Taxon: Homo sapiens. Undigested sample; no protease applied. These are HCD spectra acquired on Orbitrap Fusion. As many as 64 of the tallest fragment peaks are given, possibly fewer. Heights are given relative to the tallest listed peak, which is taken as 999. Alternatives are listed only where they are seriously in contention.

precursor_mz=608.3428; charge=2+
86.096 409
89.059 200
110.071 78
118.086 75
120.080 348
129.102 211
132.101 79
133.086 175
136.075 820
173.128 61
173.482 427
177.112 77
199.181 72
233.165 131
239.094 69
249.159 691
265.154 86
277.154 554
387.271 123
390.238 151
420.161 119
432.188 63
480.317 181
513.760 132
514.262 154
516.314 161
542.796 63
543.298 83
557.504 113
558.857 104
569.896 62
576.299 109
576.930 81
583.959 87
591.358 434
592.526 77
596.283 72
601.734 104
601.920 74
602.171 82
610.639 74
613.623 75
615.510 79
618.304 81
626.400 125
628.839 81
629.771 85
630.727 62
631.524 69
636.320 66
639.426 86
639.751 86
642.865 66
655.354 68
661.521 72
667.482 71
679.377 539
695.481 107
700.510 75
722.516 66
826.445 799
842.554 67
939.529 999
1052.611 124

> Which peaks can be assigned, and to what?
86.096 imm(L/I), 120.080 imm(F), 132.101 y1, 136.075 imm(Y), 249.159 a2, 277.154 b2, 387.271 y3, 390.238 b3, 516.314 y4, 542.796 b8++, 543.298 b8++ M+1, 596.283 internal FYER, 679.377 y5, 826.445 y6, 939.529 y7, 1052.611 y8

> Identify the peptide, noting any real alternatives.
YLLFYERVL, 0.99